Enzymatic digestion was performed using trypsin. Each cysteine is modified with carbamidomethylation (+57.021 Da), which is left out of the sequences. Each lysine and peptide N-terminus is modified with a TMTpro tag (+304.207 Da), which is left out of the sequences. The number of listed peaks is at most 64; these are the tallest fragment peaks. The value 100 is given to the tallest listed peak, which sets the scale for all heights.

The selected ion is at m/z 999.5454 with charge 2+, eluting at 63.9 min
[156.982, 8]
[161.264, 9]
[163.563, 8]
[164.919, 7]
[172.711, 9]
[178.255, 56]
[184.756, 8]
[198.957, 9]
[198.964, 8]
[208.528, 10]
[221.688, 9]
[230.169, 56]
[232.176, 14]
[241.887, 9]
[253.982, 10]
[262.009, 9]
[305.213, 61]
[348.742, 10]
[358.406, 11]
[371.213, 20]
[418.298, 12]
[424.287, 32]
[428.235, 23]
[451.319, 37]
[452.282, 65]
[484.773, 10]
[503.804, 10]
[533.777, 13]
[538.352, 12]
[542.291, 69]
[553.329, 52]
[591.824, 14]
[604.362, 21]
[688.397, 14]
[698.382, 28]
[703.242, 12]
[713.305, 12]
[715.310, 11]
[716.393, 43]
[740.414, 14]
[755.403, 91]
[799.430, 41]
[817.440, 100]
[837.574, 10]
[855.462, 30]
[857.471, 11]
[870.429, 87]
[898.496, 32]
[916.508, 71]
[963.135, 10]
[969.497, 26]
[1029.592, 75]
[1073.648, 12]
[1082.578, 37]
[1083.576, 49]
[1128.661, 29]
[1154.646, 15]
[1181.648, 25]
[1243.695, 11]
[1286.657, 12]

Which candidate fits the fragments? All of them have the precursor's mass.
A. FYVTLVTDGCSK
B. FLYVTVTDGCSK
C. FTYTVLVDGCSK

Option: C; peptide: FTYTVLVDGCSK. Totals of matched b and y ions: 8 for A, 8 for B and 16 for C.

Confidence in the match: 0.99
Matched peaks:
305.213 → tag ion
424.287 → a1
451.319 → y1
452.282 → b1
538.352 → y2
553.329 → b2
688.397 → a3
698.382 → y3
716.393 → b3
755.403 → y4
799.430 → b4-H2O
817.440 → b4
870.429 → y5
898.496 → b5-H2O
916.508 → b5
969.497 → y6
1029.592 → b6
1082.578 → y7
1083.576 → y7 iso1
1128.661 → b7
1181.648 → y8
1243.695 → b8